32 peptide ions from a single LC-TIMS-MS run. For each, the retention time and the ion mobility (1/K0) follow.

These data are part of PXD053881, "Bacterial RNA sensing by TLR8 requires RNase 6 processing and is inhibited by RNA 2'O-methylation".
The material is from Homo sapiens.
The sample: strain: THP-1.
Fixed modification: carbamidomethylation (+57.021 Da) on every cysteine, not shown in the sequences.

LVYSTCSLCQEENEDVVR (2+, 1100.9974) RT 53.6 min; 1/K0 = 1.171
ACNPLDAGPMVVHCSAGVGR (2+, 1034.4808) RT 52.4 min; 1/K0 = 1.192
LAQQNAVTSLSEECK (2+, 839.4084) RT 33.3 min; 1/K0 = 1.049
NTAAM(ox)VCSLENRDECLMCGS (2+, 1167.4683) RT 54.4 min; 1/K0 = 1.187
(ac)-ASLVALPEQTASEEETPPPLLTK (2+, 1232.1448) RT 79.9 min; 1/K0 = 1.307
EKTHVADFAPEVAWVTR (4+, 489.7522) RT 64.2 min; 1/K0 = 0.809
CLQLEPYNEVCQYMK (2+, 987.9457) RT 74.2 min; 1/K0 = 1.113
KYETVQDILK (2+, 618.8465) RT 42.1 min; 1/K0 = 0.916
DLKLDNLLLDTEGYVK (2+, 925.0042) RT 84.5 min; 1/K0 = 1.167
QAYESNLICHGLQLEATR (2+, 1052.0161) RT 61.8 min; 1/K0 = 1.220
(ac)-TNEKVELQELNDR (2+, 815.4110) RT 38.8 min; 1/K0 = 1.033
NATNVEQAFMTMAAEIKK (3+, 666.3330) RT 83.8 min; 1/K0 = 0.921
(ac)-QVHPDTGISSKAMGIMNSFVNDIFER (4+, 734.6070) RT 82.0 min; 1/K0 = 0.857
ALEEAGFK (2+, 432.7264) RT 19.9 min; 1/K0 = 0.761
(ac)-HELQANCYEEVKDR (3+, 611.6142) RT 26.8 min; 1/K0 = 0.879
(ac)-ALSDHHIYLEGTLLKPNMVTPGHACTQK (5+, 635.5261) RT 62.6 min; 1/K0 = 0.938
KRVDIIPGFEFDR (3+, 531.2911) RT 62.0 min; 1/K0 = 0.776
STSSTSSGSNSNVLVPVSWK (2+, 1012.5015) RT 61.3 min; 1/K0 = 1.169
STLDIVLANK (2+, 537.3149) RT 53.8 min; 1/K0 = 0.855
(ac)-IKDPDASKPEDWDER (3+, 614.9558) RT 32.1 min; 1/K0 = 0.830
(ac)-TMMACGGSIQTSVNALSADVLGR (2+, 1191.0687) RT 88.9 min; 1/K0 = 1.267
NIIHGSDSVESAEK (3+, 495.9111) RT 14.8 min; 1/K0 = 0.799
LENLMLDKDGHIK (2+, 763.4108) RT 34.6 min; 1/K0 = 1.046
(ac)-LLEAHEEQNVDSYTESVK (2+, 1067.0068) RT 56.9 min; 1/K0 = 1.208
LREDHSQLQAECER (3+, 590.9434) RT 8.8 min; 1/K0 = 0.807
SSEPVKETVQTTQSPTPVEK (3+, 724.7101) RT 22.5 min; 1/K0 = 0.865
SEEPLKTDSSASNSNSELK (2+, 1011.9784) RT 15.8 min; 1/K0 = 1.147
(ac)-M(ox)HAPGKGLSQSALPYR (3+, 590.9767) RT 27.9 min; 1/K0 = 0.857
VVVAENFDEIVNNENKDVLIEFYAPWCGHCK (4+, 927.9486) RT 87.3 min; 1/K0 = 1.095
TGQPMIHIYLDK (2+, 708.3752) RT 49.9 min; 1/K0 = 1.008
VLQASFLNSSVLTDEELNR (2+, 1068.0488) RT 79.2 min; 1/K0 = 1.269
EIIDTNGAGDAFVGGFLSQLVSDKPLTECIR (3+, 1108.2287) RT 92.3 min; 1/K0 = 1.115